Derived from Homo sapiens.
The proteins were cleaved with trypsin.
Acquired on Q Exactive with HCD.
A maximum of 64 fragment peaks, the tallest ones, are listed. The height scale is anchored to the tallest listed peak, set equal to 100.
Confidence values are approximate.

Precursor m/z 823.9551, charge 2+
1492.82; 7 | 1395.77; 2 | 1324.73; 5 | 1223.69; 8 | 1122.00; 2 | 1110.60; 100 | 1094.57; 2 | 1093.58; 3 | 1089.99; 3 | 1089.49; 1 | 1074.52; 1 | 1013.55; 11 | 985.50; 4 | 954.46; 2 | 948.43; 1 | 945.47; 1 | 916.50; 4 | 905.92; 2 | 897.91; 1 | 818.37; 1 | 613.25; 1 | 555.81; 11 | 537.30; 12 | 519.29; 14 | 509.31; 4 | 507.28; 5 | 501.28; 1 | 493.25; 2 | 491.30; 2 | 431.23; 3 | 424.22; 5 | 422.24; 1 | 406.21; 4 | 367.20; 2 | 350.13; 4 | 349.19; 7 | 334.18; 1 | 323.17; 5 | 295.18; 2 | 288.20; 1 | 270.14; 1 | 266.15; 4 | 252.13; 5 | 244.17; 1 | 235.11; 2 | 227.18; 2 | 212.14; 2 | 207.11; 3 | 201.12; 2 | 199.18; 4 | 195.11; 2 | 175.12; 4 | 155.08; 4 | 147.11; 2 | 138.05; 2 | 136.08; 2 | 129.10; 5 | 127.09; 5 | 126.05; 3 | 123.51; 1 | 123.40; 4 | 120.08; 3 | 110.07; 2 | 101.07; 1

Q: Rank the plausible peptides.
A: GPPATLPPPAQVQAFR (confidence 99%)

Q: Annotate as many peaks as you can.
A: imm. Q = 101.07, imm. F = 120.08, a2 = 127.09, b2 = 155.08, y1 = 175.12, int(PP) = 195.11, b3 = 252.13, int(PPA) = 266.15, int(PAT) = 270.14, a4 = 295.18, b4 = 323.17, int(PPAT) = 367.20, b5-H2O = 406.21, b5 = 424.22, y9(2+) = 507.28, a6 = 509.31, b6-H2O = 519.29, b6 = 537.30, y10(2+) = 555.81, y8 = 916.50, y9 = 1013.55, y10-NH3 = 1093.58, y10 = 1110.60, y11 = 1223.69, y12 = 1324.73, y13 = 1395.77, y14 = 1492.82

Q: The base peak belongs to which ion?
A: m/z 1110.60 = y10; the last 10 residues (PPPAQVQAFR), charge 1+.

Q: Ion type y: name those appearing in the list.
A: y1, y8, y9, y10, y11, y12, y13 and y14.